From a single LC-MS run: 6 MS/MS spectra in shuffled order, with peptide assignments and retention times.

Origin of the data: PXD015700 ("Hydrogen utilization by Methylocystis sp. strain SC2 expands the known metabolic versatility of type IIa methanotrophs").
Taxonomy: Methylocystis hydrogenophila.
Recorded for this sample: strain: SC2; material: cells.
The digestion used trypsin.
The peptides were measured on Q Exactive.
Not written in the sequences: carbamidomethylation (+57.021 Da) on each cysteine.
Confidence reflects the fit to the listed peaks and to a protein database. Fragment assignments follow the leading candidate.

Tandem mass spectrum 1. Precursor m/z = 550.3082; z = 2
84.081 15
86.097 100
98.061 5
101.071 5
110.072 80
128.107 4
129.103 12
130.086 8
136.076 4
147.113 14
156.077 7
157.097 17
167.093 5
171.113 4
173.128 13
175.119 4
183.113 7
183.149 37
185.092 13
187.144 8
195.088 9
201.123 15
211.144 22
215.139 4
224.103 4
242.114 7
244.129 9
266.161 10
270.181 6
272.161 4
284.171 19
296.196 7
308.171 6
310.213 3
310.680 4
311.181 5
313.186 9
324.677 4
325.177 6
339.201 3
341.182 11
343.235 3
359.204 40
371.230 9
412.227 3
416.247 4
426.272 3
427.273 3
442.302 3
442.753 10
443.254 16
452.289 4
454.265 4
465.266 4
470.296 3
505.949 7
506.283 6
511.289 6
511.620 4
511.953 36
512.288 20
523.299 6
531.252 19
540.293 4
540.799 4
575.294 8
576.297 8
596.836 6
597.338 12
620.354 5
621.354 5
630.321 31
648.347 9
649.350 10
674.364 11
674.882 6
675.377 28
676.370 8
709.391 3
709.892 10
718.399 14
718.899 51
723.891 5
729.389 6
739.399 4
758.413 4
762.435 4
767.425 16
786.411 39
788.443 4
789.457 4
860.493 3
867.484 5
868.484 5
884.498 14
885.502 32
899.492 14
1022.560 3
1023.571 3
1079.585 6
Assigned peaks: imm L/I at 86.10, a2 at 173.13, y1 at 175.12, b2-H2O at 183.11, b2 at 201.12, int IGV at 270.18, int TIG at 272.16, b3-H2O at 296.20, int GVVG at 313.19, a4 at 343.24, y3 at 359.20, b4 at 371.23, a5 at 442.30, b5-H2O at 452.29, b5 at 470.30, y5 at 531.25, y6 at 630.32, y7 at 729.39, y8 at 786.41, y9 at 899.49
Candidate peptides:
- VTIGVVGDPSR, 99%
Probably co-isolated: LPSGVIGHPIVYQHK, charge 3, m/z 548.98; its peaks: y1 at 147.11, b2 at 211.14, y2 at 284.17, y3 at 412.23, b5 at 454.27, y4 at 575.29, y5 at 674.36, y7 at 884.50
Recorded at 48.1 min

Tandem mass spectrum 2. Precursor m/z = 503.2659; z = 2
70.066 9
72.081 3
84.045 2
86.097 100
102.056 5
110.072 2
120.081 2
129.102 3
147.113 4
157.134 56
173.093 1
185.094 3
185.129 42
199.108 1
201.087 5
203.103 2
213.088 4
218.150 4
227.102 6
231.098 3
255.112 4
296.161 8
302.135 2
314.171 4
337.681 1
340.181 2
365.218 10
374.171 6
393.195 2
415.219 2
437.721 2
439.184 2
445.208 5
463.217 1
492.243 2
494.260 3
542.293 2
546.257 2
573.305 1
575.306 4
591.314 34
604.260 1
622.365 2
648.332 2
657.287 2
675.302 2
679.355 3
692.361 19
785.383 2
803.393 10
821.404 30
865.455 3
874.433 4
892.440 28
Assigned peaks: imm P at 70.07, imm E-H2O at 84.05, imm L/I at 86.10, imm E at 102.06, imm F at 120.08, y1-H2O at 129.10, y1 at 147.11, a2 at 157.13, int AE-CO at 173.09, b2 at 185.13, int TP at 199.11, int AE at 201.09, int ET-CO at 203.10, int ET-H2O at 213.09, y2 at 218.15, int PE at 227.10, int ET at 231.10, y5^2 at 296.16, int AET at 302.14, b3 at 314.17, y6-H2O^2 at 337.68, y3 at 365.22, int PEF at 374.17, b4 at 415.22, y8-H2O^2 at 437.72, int PEFA at 445.21, y4 at 494.26, y5-H2O at 573.31, y5 at 591.31, y6 at 692.36, y7-H2O at 803.39, y7 at 821.40, y8-H2O at 874.43, y8 at 892.44
Candidate peptides:
- LAETPEFAK, 99%
Recorded at 40.8 min

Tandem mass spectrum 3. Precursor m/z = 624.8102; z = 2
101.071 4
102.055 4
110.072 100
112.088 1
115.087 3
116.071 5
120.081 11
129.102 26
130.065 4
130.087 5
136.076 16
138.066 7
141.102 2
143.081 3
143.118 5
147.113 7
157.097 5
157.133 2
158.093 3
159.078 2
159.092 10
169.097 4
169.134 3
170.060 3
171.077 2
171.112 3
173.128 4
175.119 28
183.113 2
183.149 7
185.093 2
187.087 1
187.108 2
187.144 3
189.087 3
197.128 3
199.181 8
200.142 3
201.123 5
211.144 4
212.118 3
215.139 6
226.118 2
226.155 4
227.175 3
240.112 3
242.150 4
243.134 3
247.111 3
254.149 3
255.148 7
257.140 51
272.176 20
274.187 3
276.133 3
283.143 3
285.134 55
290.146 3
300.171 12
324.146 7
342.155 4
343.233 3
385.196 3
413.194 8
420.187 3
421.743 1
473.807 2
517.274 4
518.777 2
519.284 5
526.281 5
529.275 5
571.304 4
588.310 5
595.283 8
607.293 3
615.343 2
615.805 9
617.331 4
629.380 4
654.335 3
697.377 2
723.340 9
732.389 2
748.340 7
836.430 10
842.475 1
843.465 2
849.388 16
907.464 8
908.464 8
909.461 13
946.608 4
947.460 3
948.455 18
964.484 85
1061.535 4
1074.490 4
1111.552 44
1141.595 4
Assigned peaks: imm Q at 101.07, imm H at 110.07, imm R-NH3 at 112.09, imm F at 120.08, y1-NH3 at 158.09, int SA at 159.08, y1 at 175.12, int LQ at 242.15, a2 at 257.14, int FGA at 276.13, b2 at 285.13, y2 at 290.15, b3-H2O at 324.15, b3 at 342.16, a4 at 385.20, b4 at 413.19, y3-NH3 at 420.19, b5 at 526.28, y5 at 595.28, precursor-H2O^2 at 615.81, b6 at 654.34, y6 at 723.34, y7 at 836.43, y8 at 907.46, y8 isotope at 908.46, y9-NH3 at 947.46, y9 at 964.48, b10 at 1074.49, y10 at 1111.55
Candidate peptides:
- HFGALQSAFDR, 99%
Recorded at 53.0 min

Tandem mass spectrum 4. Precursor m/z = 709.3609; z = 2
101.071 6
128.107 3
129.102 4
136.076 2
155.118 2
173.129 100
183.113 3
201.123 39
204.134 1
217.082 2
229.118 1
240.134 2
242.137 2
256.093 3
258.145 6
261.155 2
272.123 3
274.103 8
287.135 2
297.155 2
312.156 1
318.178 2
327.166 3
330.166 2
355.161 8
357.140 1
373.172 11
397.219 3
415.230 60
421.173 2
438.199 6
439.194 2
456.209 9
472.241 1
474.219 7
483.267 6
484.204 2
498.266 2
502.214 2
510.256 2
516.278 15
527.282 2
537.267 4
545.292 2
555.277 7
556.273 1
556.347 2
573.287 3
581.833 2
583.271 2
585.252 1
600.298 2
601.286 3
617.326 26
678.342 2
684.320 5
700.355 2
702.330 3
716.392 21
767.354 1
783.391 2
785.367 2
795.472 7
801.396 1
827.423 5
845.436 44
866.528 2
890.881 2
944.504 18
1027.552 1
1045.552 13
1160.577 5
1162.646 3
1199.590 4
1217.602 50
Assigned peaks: y1-H2O at 129.10, a2 at 173.13, b2-H2O at 183.11, b2 at 201.12, y2 at 204.13, int DT at 217.08, int VE at 229.12, b3-H2O at 240.13, int GDT-H2O at 256.09, b3 at 258.15, y3 at 261.16, int VGD at 272.12, int GDT at 274.10, int TVE-H2O at 312.16, y4 at 318.18, int TVE at 330.17, b4-H2O at 355.16, b4 at 373.17, y5 at 415.23, b5-H2O at 456.21, b5 at 474.22, y6-H2O at 498.27, y6 at 516.28, a6 at 545.29, b6-H2O at 555.28, b6 at 573.29, y7-NH3 at 600.30, y7 at 617.33, b7-H2O at 684.32, precursor-H2O^2 at 700.36, b7 at 702.33, y8 at 716.39, b8-H2O at 783.39, b8 at 801.40, y9-H2O at 827.42, y9 at 845.44, y10 at 944.50, y11 at 1045.55, y12 at 1160.58, y13-H2O at 1199.59, y13 at 1217.60
Candidate peptides:
- TVGDTVEVTTPGGGK, 99%
Recorded at 38.3 min

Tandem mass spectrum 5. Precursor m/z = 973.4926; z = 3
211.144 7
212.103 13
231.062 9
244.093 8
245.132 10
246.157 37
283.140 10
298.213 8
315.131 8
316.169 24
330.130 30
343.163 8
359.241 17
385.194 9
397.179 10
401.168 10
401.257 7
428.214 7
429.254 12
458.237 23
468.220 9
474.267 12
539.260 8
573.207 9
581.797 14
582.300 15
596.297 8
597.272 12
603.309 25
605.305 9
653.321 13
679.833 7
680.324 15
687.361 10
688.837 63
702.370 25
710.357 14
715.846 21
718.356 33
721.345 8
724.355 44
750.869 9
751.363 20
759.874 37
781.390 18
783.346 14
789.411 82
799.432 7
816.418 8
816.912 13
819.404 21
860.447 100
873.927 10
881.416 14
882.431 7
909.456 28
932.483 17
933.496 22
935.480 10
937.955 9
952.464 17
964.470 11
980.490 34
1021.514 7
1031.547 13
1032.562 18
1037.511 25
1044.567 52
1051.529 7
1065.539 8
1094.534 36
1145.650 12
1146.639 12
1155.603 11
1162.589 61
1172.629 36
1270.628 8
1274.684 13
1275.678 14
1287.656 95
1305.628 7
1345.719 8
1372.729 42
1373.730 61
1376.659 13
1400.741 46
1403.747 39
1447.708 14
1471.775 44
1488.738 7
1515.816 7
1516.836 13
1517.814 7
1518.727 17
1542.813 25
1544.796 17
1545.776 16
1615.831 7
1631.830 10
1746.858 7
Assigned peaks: int PN at 212.10, int DQ at 244.09, int PNA at 283.14, int DQA at 315.13, y3 at 359.24, b5 at 385.19, int DLAQ at 428.21, y4 at 474.27, b13-NH3^2 at 539.26, b14^2 at 596.30, b7 at 597.27, y5 at 603.31, b15^2 at 653.32, b16-H2O^2 at 679.83, b16-NH3^2 at 680.32, b16^2 at 688.84, b8 at 710.36, b17-NH3^2 at 715.85, b17^2 at 724.36, b18-H2O^2 at 750.87, b18-NH3^2 at 751.36, b18^2 at 759.87, b9 at 781.39, y7 at 789.41, b19^2 at 816.42, y8 at 860.45, b20^2 at 873.93, b10 at 909.46, y19-H2O^2 at 932.48, y29^3 at 935.48, b21^2 at 937.96, b22-H2O^2 at 964.47, b11 at 980.49, b23-NH3^2 at 1021.51, b12 at 1037.51, y10 at 1044.57, b24^2 at 1065.54, b13 at 1094.53, y11-NH3 at 1155.60, y11 at 1172.63, y12-NH3 at 1270.63, y12 at 1287.66, b15 at 1305.63, b16 at 1376.66, y13 at 1400.74, b17 at 1447.71, y14 at 1471.78, b18 at 1518.73, y15 at 1542.81, b19 at 1631.83, b20 at 1746.86
Candidate peptides:
- GGGGRPDLAQAGGPNAAAIDQALASVEDALR, 99%
Probably co-isolated: MLALLGAELVLTPASQGMK, charge 2, m/z 972.04; its peaks: b2 at 245.13, b3 at 316.17, b4 at 429.25, y7 at 718.36, y8 at 819.40
Recorded at 115.2 min

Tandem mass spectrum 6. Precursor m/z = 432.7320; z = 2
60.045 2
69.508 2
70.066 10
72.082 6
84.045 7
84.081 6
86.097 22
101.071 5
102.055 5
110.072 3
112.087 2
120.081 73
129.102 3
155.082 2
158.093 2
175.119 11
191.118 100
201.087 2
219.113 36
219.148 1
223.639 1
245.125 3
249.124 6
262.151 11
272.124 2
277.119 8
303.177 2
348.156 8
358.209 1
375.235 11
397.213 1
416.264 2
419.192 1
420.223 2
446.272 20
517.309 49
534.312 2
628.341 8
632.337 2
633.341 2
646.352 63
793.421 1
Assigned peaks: imm S at 60.05, imm E-H2O at 84.05, imm L/I at 86.10, imm E at 102.06, imm R-NH3 at 112.09, imm F at 120.08, y1-NH3 at 158.09, y1 at 175.12, a2 at 191.12, int EA at 201.09, b2 at 219.11, y4^2 at 223.64, y2-NH3 at 245.13, int FE-CO at 249.12, y2 at 262.15, int EAA at 272.12, int FE at 277.12, b3 at 348.16, y3-NH3 at 358.21, y3 at 375.24, y7^2 at 397.21, b4 at 419.19, y4 at 446.27, y5 at 517.31, y6-H2O at 628.34, y6 at 646.35, y7 at 793.42
Candidate peptides:
- AFEAALSR, 99%
Recorded at 38.6 min